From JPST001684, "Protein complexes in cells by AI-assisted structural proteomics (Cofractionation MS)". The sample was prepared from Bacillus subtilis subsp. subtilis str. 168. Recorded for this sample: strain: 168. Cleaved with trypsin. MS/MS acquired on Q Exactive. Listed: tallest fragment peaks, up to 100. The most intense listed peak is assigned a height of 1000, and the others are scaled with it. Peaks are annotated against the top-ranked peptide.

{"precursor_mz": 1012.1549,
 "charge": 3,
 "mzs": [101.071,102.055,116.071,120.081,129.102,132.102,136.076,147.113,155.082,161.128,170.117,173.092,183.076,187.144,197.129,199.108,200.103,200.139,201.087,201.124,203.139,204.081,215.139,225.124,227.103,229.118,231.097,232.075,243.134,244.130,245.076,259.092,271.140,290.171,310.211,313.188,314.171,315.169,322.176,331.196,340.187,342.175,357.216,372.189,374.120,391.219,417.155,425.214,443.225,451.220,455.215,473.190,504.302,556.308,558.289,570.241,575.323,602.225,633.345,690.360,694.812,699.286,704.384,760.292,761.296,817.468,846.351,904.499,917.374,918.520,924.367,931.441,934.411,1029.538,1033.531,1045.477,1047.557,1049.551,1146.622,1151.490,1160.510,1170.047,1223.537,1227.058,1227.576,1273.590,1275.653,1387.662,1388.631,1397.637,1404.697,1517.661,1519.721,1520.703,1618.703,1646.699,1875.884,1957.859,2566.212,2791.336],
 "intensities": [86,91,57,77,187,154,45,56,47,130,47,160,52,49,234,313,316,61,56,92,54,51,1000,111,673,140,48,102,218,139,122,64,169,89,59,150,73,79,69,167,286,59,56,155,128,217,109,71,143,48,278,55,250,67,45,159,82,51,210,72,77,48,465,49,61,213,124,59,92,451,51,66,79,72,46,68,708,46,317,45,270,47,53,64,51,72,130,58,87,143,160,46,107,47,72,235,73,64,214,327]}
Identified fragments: 102.06 = a_1 | 120.08 = immonium F | 129.10 = y_1-18 | 147.11 = y_1 | 173.09 = int AE-28 | 183.08 = int AE-18 | 199.11 = int PE-28 | 200.14 = int AK | 201.09 = int AE | 201.12 = int LD-28 | 215.14 = a_2 | 225.12 = b_2-18 | 227.10 = int PE | 229.12 = int LD | 231.10 = int ET | 243.13 = b_2 | 244.13 = int KD | 245.08 = int DE | 259.09 = int EE | 290.17 = y_2 | 314.17 = int LAE | 315.17 = int AKD | 322.18 = b_3-18 | 340.19 = b_3 | 357.22 = int KDI | 374.12 = int DEE | 391.22 = y_3 | 451.22 = b_4-18 | 455.22 = int PELD | 473.19 = int ELDD | 504.30 = y_4 | 570.24 = int PELDD | 633.35 = y_5 | 699.29 = int PELDDE | 704.38 = y_6 | 817.47 = y_7 | 918.52 = y_8 | 931.44 = y_24^3 | 1029.54 = y_9-18 | 1047.56 = y_9 | 1146.62 = y_10 | 1275.65 = y_11 | 1404.70 = y_12 | 1519.72 = y_13 | 2566.21 = y_22
Top candidate: ELPELDDEFAKDIDEEVETLAELTE[Methyl]K, 90%
Mods: methylation on E25
Precursor mass error: -0.4 ppm
Share of listed intensity explained: 62%
Bonds covered: 16 of 25
Stretches of unproven order: E1-L2, L5-I13